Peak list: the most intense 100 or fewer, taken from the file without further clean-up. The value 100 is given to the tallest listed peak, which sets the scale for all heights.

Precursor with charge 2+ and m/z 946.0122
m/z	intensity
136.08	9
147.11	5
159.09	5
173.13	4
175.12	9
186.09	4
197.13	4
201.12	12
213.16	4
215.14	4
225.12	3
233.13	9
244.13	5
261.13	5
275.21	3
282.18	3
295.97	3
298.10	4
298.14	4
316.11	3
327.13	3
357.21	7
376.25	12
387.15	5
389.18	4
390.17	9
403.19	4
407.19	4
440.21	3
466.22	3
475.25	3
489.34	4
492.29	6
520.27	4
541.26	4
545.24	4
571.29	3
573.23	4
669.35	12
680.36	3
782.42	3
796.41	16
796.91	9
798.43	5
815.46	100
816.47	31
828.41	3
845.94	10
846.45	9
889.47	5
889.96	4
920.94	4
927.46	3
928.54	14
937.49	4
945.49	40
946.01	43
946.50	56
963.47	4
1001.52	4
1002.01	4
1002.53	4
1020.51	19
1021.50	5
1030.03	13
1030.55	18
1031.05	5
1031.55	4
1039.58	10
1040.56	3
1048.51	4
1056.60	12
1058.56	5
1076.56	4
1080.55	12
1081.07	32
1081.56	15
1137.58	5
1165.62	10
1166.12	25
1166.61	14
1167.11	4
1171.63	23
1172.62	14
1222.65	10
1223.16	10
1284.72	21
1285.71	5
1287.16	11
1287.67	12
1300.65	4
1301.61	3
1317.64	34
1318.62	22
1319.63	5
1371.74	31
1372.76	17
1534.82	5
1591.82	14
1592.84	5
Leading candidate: LSVGYSLDQIPNDITKK
Confidence in the match: firm, 99%
Competing matches: none in contention
Precursor error: +0.0 ppm; Intensity explained: 47%; Cleavages seen: 14 of 16; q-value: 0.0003; Residues the ladder does not order: P11-D13
Assigned peaks: 136.08 is imm Y; 147.11 is y1; 173.13 is a2; 197.13 is internal IT-H2O; 201.12 is b2; 215.14 is internal IT; 244.13 is internal SVG; 275.21 is y2; 282.18 is b3-H2O; 327.13 is internal PND; 357.21 is b4; 376.25 is y3; 407.19 is internal SVGY; 440.21 is internal IPND; 489.34 is y4; 520.27 is b5; 541.26 is internal PNDIT; 669.35 is internal PNDITK; 796.41 is y14++; 796.91 is y14++ M+1; 798.43 is y7-NH3; 815.46 is y7; 816.47 is y7 M+1; 845.94 is y15++; 846.45 is y15++ M+1; 889.47 is y16++; 889.96 is y16++ M+1; 928.54 is y8; 937.49 is precursor-NH3++; 946.01 is precursor++; 963.47 is b9; 1039.58 is y9-NH3; 1056.60 is y9; 1058.56 is b10-H2O; 1076.56 is b10; 1171.63 is y10; 1284.72 is y11; 1285.71 is y11 M+1; 1371.74 is y12; 1534.82 is y13; 1591.82 is y14

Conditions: The digestion used trypsin. The experiment used Q Exactive HF as its mass spectrometer.